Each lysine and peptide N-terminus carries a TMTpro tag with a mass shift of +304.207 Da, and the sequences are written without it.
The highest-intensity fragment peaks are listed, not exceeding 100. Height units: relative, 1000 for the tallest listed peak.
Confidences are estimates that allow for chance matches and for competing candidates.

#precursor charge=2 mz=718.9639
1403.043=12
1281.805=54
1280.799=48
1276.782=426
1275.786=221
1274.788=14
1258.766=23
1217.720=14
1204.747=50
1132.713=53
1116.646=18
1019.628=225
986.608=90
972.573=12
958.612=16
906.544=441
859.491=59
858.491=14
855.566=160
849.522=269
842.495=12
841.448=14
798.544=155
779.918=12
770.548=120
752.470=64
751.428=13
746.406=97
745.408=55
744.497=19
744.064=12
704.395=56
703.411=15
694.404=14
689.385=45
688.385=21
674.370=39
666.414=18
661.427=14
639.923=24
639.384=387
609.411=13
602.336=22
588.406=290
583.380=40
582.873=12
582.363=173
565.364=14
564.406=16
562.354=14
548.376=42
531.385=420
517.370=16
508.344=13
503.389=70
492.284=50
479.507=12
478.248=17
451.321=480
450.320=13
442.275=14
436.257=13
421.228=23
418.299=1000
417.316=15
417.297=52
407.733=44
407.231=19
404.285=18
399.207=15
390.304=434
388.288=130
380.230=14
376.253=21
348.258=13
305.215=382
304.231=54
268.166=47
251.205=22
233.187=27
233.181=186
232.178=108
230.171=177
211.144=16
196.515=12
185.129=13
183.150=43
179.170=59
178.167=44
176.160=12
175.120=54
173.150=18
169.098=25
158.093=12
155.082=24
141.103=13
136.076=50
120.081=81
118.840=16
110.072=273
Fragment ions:
- 451.321: y1
- 582.363: y2
- 639.384: y3
- 752.470: y4
- 849.522: y5
- 906.544: y6
- 1019.628: y7
- 418.299: b1
- 531.385: b2
- 588.406: b3
- 798.544: b5
- 855.566: b6
- 986.608: b7
- 390.304: a1
- 503.389: a2
- 770.548: a5
- 958.612: a7
- 155.082: int. GP
- 183.150: int. PL-CO
- 211.144: int. PL
- 268.166: int. LGP
- 399.207: int. PLGM
- 305.215: cleaved tag
Shortlist: {"LLGPLGMK": 0.99}
Modifications: only the fixed ones; Molecular formula: C54[13C]14H119N11[15N]4O15S; Monoisotopic mass: 1435.9082 Da; Intensity explained: 61%; Backbone bonds with an ion: 7 of 7; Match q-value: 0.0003; Species: Mus musculus; Observed mass: 1435.913 Da; Order not shown by the fragments: none

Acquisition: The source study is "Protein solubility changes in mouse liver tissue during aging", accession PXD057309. Sample from Mus musculus. Experimental condition: run type: fraction series; material: liver; fraction: 22. The proteins were cleaved with trypsin. MS/MS on Orbitrap Exploris 480, fragmentation by HCD.